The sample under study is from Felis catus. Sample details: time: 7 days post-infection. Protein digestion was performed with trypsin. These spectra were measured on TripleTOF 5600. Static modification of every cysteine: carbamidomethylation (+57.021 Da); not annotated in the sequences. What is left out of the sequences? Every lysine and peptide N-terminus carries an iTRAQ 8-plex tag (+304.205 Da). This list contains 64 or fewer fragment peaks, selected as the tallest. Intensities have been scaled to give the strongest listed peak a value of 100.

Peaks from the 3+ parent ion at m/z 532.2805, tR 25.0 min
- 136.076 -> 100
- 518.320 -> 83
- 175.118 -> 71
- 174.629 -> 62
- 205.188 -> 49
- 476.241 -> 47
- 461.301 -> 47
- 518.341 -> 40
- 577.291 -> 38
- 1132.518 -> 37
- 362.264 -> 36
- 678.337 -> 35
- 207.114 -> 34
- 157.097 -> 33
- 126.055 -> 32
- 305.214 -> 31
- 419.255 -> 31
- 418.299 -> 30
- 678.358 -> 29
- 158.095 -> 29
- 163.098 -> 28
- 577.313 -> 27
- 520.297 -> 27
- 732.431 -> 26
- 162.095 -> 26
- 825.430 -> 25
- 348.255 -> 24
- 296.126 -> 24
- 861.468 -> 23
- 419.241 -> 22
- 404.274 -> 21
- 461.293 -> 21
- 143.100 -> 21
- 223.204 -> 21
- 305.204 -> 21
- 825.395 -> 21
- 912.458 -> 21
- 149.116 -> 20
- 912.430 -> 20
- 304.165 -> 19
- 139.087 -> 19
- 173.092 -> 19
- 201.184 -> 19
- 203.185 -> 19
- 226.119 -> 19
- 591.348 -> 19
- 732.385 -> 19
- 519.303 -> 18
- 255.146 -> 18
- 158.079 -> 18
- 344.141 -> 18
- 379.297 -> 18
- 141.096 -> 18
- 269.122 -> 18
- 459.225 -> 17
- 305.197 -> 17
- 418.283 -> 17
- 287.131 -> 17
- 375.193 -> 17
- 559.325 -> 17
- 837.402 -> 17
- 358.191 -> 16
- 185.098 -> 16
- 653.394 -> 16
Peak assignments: y1-NH3 at 158.095, y1 at 175.118, intact tag at 305.214, b1 at 419.255, b2 at 520.297, y5 at 559.325, b3 at 591.348, b5 at 837.402
Candidates:
  NTAMDAQEALAR	0.65
  none of these	0.35
Neutral mass: 1593.820 Da